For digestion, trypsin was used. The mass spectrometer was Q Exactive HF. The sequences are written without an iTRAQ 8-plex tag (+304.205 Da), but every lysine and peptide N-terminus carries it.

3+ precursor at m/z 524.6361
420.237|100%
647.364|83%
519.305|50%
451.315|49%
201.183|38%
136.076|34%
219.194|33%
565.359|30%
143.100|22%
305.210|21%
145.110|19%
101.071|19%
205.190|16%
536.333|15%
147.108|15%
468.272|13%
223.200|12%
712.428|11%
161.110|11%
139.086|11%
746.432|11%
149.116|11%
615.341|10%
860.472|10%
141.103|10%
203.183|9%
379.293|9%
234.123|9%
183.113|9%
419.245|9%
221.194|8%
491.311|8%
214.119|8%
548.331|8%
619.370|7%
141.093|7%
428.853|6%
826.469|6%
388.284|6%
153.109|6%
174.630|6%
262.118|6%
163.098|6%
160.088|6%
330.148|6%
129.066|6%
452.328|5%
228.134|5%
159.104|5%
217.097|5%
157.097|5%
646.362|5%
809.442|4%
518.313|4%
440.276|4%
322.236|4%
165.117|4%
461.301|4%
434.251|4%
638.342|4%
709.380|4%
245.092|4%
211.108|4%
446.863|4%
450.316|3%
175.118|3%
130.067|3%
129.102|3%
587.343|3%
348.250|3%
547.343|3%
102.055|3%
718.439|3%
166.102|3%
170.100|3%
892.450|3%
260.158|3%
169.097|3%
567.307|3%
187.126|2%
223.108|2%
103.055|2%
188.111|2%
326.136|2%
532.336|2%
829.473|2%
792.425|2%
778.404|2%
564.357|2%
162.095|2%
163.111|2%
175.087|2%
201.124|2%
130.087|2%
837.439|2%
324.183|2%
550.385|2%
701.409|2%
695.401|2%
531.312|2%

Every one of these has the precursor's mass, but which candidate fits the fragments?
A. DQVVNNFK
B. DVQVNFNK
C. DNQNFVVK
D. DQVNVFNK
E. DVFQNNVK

(B)
How many b and y ions does each candidate match? 7 for A, 9 for B, 3 for C, 6 for D and 4 for E.

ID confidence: very high
Marked peaks:
- 101.071: imm Q
- 305.210: tag ion
- 420.237: b1
- 451.315: y1
- 491.311: a2
- 519.305: b2
- 548.331: y2-NH3
- 565.359: y2
- 619.370: a3
- 647.364: b3
- 695.401: y3-NH3
- 712.428: y3
- 718.439: a4
- 746.432: b4
- 809.442: y4-NH3
- 826.469: y4
- 860.472: b5